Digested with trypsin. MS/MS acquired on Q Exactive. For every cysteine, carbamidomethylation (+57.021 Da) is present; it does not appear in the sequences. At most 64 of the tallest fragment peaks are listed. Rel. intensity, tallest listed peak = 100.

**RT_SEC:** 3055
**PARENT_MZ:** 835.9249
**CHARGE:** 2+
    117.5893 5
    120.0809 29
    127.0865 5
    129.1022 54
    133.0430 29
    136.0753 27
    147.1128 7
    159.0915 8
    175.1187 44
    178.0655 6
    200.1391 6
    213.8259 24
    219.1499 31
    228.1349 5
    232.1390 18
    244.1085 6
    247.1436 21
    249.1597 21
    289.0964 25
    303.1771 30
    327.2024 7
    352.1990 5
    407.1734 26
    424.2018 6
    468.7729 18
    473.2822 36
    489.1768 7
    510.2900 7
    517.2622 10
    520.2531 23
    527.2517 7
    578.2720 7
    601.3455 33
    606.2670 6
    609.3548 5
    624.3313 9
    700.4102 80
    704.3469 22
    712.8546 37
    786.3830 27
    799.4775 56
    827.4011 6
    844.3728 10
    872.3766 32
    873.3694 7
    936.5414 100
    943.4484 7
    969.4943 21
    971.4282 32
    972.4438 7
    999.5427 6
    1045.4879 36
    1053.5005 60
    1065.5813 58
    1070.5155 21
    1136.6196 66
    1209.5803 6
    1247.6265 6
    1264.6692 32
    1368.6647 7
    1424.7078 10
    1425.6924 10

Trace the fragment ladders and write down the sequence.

The precursor sits at m/z 835.9249 with charge 2+, so the neutral mass is 1669.835 Da.

y series, reading in from the C-terminus, initial value water plus a proton (19.018):
y1 175.1187: +156.1009 = R
y2 232.1390: +57.0203 = G
y3 303.1771: +71.0381 = A
y5 473.2822: +170.1051 = possibly A + V, or G + L/I (order not shown)
y6 601.3455: +128.0633 = Q
y7 700.4102: +99.0647 = V
y8 799.4775: +99.0673 = V
y9 936.5414: +137.0639 = H
y10 1065.5813: +129.0399 = E
y11 1136.6196: +71.0383 = A
y12 1264.6692: +128.0496 = Q
y13 1424.7078: +160.0386 = C(+57.02)
Gap from the last y ion to MH+: 246.13 = possibly F + V (order not shown)

b series, read from the N-terminus, starting from a proton (1.007):
b2 247.1436: +246.1363 = possibly F + V (order not shown)
b3 407.1734: +160.0298 = C(+57.02)
b5 606.2670: +199.0936 = possibly A + Q (order not shown)
b7 872.3766: +266.1096 = possibly E + H (order not shown)
b8 971.4282: +99.0516 = V
b9 1070.5155: +99.0873 = V
b? 1368.6647: +298.1492 = an unassigned stretch
MH+ less water exceeds the last b ion by 284.17, corresponding to possibly Q + R (order not shown)

These singly charged ions give only part of the sequence: (246.1363 Da)CQAEHVVQ(170.1051 Da)AGR.

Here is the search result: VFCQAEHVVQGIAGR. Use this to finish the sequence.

The gap of 246.1363 is VF, calculated 246.137.
The gap of 170.1051 is GI, calculated 170.106.
Total: 1669.836 Da calculated, 1669.835 Da from the precursor.

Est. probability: 99%
Fragment ions:
120.0809	immonium F
133.0430	immonium C(cam)
175.1187	y1
200.1391	int(VQ-CO)
219.1499	a2
228.1349	int(VQ)
232.1390	y2
247.1436	b2
289.0964	int(CQ)
303.1771	y3
327.2024	int(VVQ)
407.1734	b3
468.7729	y9^2
473.2822	y5
489.1768	int(CQAE)
527.2517	b9-NH3^2
578.2720	a5
601.3455	y6
606.2670	b5
624.3313	y12-NH3^2
700.4102	y7
704.3469	y13-NH3^2
712.8546	y13^2
786.3830	y14^2
799.4775	y8
827.4011	parent-NH3^2
844.3728	a7
872.3766	b7
936.5414	y9
943.4484	a8
971.4282	b8
1053.5005	b9-NH3
1065.5813	y10
1070.5155	b9
1136.6196	y11
1247.6265	y12-NH3
1264.6692	y12
1368.6647	b12
1424.7078	y13